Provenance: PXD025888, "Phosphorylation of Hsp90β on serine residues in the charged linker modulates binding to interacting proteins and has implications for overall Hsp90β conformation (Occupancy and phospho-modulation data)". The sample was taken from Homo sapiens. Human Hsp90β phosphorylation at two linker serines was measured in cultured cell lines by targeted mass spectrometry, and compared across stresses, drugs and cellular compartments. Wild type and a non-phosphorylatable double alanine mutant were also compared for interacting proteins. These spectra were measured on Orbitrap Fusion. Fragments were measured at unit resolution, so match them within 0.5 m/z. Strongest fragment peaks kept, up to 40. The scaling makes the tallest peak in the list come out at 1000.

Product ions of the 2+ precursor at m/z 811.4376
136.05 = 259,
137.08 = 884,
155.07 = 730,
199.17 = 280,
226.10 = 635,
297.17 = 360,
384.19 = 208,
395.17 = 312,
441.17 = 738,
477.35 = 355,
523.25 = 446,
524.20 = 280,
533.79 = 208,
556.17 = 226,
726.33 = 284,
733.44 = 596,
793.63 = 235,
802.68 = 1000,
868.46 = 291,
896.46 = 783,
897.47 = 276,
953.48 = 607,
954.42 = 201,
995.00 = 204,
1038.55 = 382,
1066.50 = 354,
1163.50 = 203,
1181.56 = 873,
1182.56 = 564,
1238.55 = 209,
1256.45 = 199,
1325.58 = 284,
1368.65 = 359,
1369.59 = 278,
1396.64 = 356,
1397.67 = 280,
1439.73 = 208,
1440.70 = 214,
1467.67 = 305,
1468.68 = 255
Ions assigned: parent-H2O²⁺ at 802.68 | y1-H2O at 137.08 | b10 at 1181.56 | b7 at 896.46 | y5 at 441.17 | y1 at 155.07 | y2 at 226.10 | b8 at 953.48 | b6 at 733.44 | b10 M+1 at 1182.56 | b4 at 523.25 | y3 at 297.17 | b13 at 1396.64 | b8²⁺ at 477.35 | b9 at 1066.50 | b3 at 395.17 | b14 at 1467.67 | a7 at 868.46 | b12 at 1325.58 | y8 at 726.33 | b13 M+1 at 1397.67 | b7 M+1 at 897.47 | immonium Y at 136.05 | b14 M+1 at 1468.68 | y6 at 556.17 | b11 at 1238.55 | y4 at 384.19 | b9²⁺ at 533.79 | a14 at 1439.73 | b10-H2O at 1163.50 | b8 M+1 at 954.42
Call: R[+10.0083]VEQPLYGLDGSAAK[+8.0142]
P(correct): 0.99
Modified residues: a heavy SILAC label on R1 and a heavy SILAC label on K15
Molecular formula: C58[13C]12H114N14[15N]6O23
Theoretical neutral mass: 1620.8590 Da
Error: +1.0 ppm
Share of listed intensity explained: 85%
Cleavages seen: 11 of 14
Residues the ladder does not order: R1-E3, P5-L6